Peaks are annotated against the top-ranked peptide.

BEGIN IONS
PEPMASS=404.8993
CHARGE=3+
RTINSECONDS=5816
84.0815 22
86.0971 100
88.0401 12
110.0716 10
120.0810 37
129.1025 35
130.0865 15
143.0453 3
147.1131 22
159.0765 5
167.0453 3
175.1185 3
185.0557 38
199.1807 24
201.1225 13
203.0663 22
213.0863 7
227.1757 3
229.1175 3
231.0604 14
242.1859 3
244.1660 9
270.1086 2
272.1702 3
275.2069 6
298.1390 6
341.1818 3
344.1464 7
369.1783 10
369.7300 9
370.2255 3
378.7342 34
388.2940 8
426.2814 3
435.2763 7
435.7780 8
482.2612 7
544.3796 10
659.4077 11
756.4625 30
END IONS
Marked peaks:
84.08  immonium K-NH3
86.10  immonium L/I
88.04  a1
129.10  y1-H2O
130.09  y1-NH3
147.11  y1
199.18  IL-CO internal
201.12  DI-CO internal
203.07  a2
213.09  PN(deam) internal
227.18  IL internal
229.12  DI internal
231.06  b2
242.19  IK internal
270.11  PN(deam)G internal
275.21  y2
344.15  b3
369.18  PN(deam)GV internal
370.23  y7-NH3++
378.73  y7++
388.29  y3
435.28  y8++
435.78  y8++ isotope
482.26  PN(deam)GVI internal
544.38  y5
659.41  y6
756.46  y7
Candidate: DDILPN(deam)GVIKK
How sure: 99%
PTMs: deamidation on N6; Elemental formula: C54H93N13O18; Theoretical neutral mass: 1211.6762 Da; Precursor mass error: -0.1 ppm; Intensity explained: 77%; Bonds covered: 8 of 10; Protein match: Bifunctional DNA-directed RNA polymerase subunit beta-beta' (rpoBC, O25806); Location: 1067-1077

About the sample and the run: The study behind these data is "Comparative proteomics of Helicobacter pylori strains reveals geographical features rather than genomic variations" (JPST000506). The proteins had been digested by trypsin.